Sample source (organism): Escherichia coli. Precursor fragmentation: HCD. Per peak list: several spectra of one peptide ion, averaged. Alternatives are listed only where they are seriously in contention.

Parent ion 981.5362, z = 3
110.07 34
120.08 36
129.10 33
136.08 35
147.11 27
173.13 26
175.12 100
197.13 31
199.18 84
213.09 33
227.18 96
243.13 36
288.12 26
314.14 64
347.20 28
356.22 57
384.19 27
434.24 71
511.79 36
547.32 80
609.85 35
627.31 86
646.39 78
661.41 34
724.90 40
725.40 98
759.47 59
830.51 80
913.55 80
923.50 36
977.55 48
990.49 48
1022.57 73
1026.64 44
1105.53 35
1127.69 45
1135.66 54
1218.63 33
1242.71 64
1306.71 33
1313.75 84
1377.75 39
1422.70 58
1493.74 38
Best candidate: ILLM[+15.9949]HTPTVLTETVADTLM[+15.9949]ALVLSTAR
Estimated confidence: 99%
Modifications: oxidation on M4 and oxidation on M19
Elemental formula: C129H224N32O41S2
Theoretical neutral mass: 2941.5868 Da
Explained intensity: 69%
Backbone bonds with an ion: 15 of 26
Explained peaks: 110.07 [H immonium] | 175.12 [y1] | 199.18 [a2] | 227.18 [b2] | 288.12 [int ADT] | 347.20 [y3] | 434.24 [y4] | 511.79 [b9(2+)] | 547.32 [y5] | 609.85 [b11-H2O(2+)] | 646.39 [y6] | 661.41 [b6-CH4SO] | 724.90 [b13-H2O(2+)] | 725.40 [b6] | 759.47 [y7] | 830.51 [y8] | 913.55 [y9-CH4SO] | 923.50 [b8] | 977.55 [y9] | 1022.57 [b9] | 1026.64 [y10-CH4SO] | 1127.69 [y11-CH4SO] | 1135.66 [b10] | 1242.71 [y12-CH4SO] | 1306.71 [y12] | 1313.75 [y13-CH4SO] | 1377.75 [y13]